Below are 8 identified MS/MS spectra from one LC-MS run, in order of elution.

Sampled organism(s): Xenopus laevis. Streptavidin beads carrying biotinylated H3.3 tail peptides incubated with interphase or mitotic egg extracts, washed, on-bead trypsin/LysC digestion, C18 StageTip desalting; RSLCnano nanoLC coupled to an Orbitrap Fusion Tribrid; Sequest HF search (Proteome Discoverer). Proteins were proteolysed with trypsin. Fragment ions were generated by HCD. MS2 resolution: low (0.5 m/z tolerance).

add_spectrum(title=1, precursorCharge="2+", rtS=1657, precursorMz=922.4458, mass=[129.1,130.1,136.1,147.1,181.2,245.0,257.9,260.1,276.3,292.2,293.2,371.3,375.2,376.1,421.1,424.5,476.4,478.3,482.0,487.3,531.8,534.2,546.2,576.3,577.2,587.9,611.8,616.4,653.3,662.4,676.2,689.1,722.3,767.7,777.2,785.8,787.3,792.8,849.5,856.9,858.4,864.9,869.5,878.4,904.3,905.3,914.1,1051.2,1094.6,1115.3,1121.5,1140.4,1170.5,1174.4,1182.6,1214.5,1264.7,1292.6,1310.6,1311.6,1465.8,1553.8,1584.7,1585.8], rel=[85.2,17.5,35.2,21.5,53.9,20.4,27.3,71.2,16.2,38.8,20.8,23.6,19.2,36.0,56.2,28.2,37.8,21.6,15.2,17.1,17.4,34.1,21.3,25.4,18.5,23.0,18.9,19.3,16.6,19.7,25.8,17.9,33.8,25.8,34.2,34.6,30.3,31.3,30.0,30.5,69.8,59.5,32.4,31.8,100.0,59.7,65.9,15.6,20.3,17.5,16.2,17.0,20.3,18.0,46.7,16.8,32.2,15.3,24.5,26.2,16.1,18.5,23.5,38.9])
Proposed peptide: YQELQTSAGRYGDDLK
Chance of being right: 0.90
Mods: none; Intensity explained: 36%; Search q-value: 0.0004
Annotation:
904.3: b8-NH3
129.1: y1-H2O
260.1: y2
905.3: b8-NH3 M+1
421.1: b3
1182.6: y11
292.2: b2
777.2: y14^2+
534.2: b4
792.8: b14^2+
849.5: b15^2+ or y7-NH3
1310.6: y12
1584.7: b14
147.1: y1
662.4: b5
375.2: y3
1292.6: y12-H2O

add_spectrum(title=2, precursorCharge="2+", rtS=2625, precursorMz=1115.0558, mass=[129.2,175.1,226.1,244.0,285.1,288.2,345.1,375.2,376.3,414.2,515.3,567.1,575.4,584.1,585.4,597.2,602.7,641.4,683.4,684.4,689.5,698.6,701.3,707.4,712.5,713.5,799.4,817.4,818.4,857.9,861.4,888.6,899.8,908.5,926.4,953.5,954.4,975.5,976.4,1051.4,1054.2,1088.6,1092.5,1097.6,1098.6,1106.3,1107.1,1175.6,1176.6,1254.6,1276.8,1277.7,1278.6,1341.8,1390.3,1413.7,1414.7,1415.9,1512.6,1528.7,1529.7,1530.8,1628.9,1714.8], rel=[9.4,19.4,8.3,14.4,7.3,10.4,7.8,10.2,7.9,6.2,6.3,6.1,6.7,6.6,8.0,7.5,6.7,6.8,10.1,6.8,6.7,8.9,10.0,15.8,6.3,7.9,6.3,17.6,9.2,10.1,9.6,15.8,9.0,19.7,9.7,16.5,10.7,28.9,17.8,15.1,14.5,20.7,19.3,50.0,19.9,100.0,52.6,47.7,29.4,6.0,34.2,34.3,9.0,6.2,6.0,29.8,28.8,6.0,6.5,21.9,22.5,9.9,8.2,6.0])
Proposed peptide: GINETSVDHTSLSAQNSLSLR
Chance of being right: 0.99
Mods: none; Intensity explained: 65%; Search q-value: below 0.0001
Annotation:
1106.3: p-H2O^2+
1175.6: y11
1277.7: y12 M+1
1276.8: y12
1413.7: y13
1176.6: y11 M+1
975.5: y9
1414.7: y13 M+1
1529.7: y14 M+1
1528.7: y14
1088.6: y10
908.5: y17^2+
175.1: y1
976.4: y9 M+1
817.4: y7
953.5: b9
888.6: y8
707.4: y13^2+
954.4: b9 M+1
288.2: y2
375.2: y3
683.4: b7-H2O
857.9: y16^2+
701.3: b7
818.4: y7 M+1
285.1: b3
575.4: y5
689.5: y6
584.1: b6-H2O
1512.6: a15
515.3: b5
799.4: b8-NH3
414.2: b4
1341.8: b13
1254.6: b12
1714.8: y16

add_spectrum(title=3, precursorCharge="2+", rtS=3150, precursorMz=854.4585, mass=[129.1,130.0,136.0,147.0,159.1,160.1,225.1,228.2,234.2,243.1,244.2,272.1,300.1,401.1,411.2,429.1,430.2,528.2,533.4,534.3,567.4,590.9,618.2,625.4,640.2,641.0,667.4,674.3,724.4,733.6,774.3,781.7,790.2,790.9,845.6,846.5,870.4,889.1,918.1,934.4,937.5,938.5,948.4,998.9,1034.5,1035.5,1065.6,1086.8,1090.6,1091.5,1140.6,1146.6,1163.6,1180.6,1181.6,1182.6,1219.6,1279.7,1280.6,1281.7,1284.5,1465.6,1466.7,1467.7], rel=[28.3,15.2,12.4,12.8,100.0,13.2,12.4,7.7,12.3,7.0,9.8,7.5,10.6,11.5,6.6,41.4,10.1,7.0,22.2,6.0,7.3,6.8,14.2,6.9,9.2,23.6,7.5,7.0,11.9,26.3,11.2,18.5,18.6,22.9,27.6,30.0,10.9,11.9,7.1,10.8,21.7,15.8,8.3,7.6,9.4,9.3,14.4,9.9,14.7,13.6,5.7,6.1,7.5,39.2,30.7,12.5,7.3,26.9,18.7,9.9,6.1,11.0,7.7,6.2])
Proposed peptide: [Acetyl]-SLWVDKYRPSSLSK
Chance of being right: 0.99
Mods: acetylation on the N-terminus; Intensity explained: 65%; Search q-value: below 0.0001
Annotation:
159.1: immonium W
429.1: b3
1180.6: y10
1181.6: y10 M+1
129.1: y1-H2O
845.6: p-H2O^2+
1279.7: y11
733.6: y12^2+
533.4: y9^2+
937.5: y8
1280.6: y11 M+1
790.2: y13^2+
938.5: y8 M+1
1090.6: b8
1065.6: y9
618.2: y6
147.0: y1
225.1: b2-H2O
136.0: immonium Y
234.2: y2
724.4: y12-H2O^2+
401.1: a3
774.3: y7
1465.6: y12
934.4: b7
430.2: b3 M+1
1466.7: y12 M+1
1163.6: y10-NH3
528.2: b4
243.1: b2
625.4: b5-H2O
590.9: y10^2+
411.2: b3-H2O

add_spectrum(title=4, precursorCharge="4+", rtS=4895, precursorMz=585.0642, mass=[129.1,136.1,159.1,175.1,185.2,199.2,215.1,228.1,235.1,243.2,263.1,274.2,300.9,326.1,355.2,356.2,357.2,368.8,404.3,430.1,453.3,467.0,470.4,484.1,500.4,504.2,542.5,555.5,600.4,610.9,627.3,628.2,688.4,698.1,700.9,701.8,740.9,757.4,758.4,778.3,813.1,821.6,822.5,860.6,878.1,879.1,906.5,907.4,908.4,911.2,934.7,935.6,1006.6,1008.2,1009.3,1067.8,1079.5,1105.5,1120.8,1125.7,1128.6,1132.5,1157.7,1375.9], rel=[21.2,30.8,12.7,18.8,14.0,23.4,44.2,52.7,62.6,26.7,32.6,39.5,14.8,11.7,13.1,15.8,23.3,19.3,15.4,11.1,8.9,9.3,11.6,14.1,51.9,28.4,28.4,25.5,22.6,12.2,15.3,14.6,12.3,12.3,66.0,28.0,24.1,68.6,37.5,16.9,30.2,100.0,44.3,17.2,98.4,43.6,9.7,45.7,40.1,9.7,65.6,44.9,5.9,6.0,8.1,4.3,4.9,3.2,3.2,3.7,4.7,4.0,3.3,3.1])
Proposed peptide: VQEILLQLFMDRDVHPEVR
Chance of being right: 0.99
Mods: none; Intensity explained: 42%; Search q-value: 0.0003
Annotation:
821.6: y13^2+
878.1: y14^2+
757.4: y12^2+
700.9: y11^2+
934.7: y15^2+
228.1: b2
500.4: y4
274.2: y2
504.2: y8^2+
357.2: b3
368.8: y6^2+
175.1: y1
627.3: y10^2+
470.4: b4
453.3: b4-NH3
1067.8: b9-NH3
1105.5: y9-NH3

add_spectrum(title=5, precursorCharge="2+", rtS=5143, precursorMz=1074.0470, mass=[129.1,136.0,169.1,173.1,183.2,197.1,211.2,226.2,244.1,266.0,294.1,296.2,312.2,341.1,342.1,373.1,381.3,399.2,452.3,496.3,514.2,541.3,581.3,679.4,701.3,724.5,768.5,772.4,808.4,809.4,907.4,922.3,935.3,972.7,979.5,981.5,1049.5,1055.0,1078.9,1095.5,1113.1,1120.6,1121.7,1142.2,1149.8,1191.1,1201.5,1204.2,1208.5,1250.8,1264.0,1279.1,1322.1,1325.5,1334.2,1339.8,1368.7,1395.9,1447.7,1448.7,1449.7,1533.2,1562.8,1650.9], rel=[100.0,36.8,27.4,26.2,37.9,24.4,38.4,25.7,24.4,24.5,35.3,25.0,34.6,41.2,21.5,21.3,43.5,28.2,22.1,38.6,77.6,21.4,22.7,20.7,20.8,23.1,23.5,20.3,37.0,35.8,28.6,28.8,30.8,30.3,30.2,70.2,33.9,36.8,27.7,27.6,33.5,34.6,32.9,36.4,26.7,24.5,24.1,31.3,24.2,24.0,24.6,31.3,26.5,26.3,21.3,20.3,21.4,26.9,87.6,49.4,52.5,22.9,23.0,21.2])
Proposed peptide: VSPLTSDPTEAAAVGAVEASFK
Chance of being right: 0.90
Mods: none; Intensity explained: 33%; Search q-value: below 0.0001
Annotation:
129.1: y1-H2O
1447.7: y15
1449.7: b16-H2O
1448.7: y15 M+1
381.3: y3
808.4: y8
294.1: y2
1120.6: y12
1049.5: y11
907.4: y9
169.1: b2-H2O
266.0: b3-H2O
724.5: y15^2+
1562.8: y16
581.3: y5
452.3: y4
1368.7: a15
1339.8: b14

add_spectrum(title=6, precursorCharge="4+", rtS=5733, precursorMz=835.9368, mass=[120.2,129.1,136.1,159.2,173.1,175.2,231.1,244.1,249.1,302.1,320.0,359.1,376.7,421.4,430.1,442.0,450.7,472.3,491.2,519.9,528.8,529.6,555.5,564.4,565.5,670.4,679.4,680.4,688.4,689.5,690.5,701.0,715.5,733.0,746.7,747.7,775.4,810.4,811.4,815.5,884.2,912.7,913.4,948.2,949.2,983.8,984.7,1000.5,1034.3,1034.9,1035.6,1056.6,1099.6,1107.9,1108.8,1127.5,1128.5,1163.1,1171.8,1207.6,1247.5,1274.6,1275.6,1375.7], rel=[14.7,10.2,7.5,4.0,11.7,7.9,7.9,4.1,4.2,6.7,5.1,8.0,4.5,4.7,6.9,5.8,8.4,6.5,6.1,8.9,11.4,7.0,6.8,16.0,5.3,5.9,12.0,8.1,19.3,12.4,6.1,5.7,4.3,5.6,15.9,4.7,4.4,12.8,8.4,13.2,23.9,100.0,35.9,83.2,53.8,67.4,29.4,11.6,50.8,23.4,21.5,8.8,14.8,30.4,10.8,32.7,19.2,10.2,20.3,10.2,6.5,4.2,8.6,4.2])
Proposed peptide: SGTIGRNELAGAFTAAGFQLNGQLYDMIIRR
Chance of being right: 0.99
Mods: none; Intensity explained: 61%; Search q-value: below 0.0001
Annotation:
912.7: y15^2+
948.2: y16^2+
983.8: y17^2+
1034.3: y18^2+
1127.5: b12
1107.9: y19^2+
884.2: y14^2+
1171.8: y21^2+
688.4: y5
1128.5: b12 M+1
564.4: b12^2+
746.7: y12^2+
1099.6: a12
120.2: immonium F
815.5: b8
810.4: y13^2+
528.8: b11^2+
1163.1: y21-NH3^2+ or y21-H2O^2+
1207.6: y9
1056.6: b11
359.1: b4
175.2: y1
136.1: immonium Y
670.4: y5-H2O
1274.6: b13
1375.7: b14

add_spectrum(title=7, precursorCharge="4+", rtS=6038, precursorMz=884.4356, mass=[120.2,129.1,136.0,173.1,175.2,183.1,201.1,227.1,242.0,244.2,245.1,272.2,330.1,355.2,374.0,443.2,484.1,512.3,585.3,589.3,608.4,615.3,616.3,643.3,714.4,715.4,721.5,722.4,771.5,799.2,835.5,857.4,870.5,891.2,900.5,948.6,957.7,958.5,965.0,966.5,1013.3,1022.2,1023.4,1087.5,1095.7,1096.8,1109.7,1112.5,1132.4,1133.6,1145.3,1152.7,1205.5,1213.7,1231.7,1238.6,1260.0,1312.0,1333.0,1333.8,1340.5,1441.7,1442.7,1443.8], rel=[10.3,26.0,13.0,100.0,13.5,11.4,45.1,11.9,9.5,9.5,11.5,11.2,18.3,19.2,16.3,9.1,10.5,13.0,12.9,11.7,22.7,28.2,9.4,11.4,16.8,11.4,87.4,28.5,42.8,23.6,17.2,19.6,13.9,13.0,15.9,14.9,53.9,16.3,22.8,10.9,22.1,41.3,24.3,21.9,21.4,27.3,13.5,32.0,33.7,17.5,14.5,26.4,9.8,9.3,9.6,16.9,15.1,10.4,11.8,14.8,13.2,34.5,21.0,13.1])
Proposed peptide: SIAEELKVFDVNFEDEEVPEKMVELCTVHR
Chance of being right: 0.99
Mods: none; Intensity explained: 63%; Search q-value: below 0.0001
Annotation:
173.1: a2
721.5: y12^2+
957.7: y16^2+
201.1: b2
771.5: b7
1022.2: y17^2+
1441.7: y12
1132.4: b10
1112.5: y28^3+
615.3: y5
1152.7: y19^2+
965.0: y24^3+
608.4: y10^2+
1087.5: y9
1095.7: y18^2+
1442.7: y12 M+1
857.4: y7
1133.6: b10 M+1
835.5: y14^2+
1260.0: y21^2+
948.6: y16-H2O^2+
870.5: b8
175.2: y1
512.3: y4
643.3: b6
183.1: b2-H2O
272.2: b3
120.2: immonium F
1231.7: b11
244.2: a3
616.3: y5 M+1
1213.7: b11-H2O

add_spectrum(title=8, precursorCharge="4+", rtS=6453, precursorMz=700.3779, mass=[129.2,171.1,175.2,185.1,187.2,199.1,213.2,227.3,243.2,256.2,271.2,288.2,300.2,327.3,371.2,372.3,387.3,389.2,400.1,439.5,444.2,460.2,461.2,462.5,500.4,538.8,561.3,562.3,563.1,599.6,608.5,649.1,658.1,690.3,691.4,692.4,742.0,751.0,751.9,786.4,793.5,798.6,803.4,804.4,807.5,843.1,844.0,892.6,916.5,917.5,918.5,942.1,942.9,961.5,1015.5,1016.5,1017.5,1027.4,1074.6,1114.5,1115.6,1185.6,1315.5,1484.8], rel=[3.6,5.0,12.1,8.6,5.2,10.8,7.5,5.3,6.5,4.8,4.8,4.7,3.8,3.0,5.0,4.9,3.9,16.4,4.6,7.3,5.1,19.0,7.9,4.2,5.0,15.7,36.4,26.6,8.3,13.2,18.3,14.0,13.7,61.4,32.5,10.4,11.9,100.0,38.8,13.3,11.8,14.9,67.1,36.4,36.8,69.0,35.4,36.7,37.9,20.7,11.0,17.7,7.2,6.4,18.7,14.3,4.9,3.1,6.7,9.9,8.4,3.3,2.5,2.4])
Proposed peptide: RVKENEDDQTVADLAVVLLETATLR
Chance of being right: 0.99
Mods: none; Intensity explained: 71%; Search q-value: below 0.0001
Annotation:
751.0: b13^2+
843.1: y16^2+ or b15^2+
803.4: y7
690.3: y6
916.5: y8
807.5: b14^2+
892.6: b16^2+
804.4: y7 M+1
561.3: y5
691.4: y6 M+1
917.5: y8 M+1
460.2: y4
1015.5: y9
608.5: b10^2+
942.1: b17^2+
389.2: y3
538.8: b14^3+
1016.5: y9 M+1
658.1: b11^2+
786.4: y7-NH3
175.2: y1
742.0: b13-H2O^2+
1114.5: b9
1115.6: b9 M+1
461.2: y4 M+1
371.2: y3-H2O
256.2: b2
288.2: y2
1185.6: y11
1484.8: y14